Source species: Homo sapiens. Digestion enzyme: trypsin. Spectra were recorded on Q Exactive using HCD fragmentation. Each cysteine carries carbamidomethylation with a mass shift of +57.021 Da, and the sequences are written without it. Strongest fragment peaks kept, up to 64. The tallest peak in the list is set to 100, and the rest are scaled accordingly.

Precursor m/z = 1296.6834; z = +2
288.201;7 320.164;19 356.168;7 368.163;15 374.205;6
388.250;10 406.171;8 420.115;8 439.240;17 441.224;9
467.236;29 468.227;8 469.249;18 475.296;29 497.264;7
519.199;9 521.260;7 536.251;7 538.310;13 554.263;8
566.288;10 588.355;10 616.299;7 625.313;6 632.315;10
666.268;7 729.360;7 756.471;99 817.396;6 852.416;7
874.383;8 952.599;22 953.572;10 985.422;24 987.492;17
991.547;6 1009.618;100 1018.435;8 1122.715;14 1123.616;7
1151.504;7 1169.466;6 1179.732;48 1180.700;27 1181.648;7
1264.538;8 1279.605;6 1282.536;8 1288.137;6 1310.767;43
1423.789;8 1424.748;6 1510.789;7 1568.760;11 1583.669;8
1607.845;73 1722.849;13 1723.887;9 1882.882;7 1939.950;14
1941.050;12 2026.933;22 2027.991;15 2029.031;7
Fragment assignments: b3 (320.164); int(GYF) (368.163); a4 (439.240); b4 (467.236); y5 (475.296); y8 (756.471); y10 (952.599); b9 (985.422); y11 (1009.618); y12 (1122.715); b11-H2O (1151.504); y13 (1179.732); y14 (1310.767)
Call: VGYFVSGCDPSIMGIGPVPAISGALK [highly likely, 90%]
PTMs: only the fixed ones
Chemical formula: C117H186N28O34S2
Calculated monoisotopic mass: 2591.3128 Da
Explained intensity: 46%
Cleavages seen: 10 of 25
Protein match: 3-ketoacyl-CoA thiolase, mitochondrial (ACAA2, P42765)
Location: 280-305
Order taken from the database: V1-Y3, V5-D9, P10-I12, P17-V18, P19-I21, S22-K26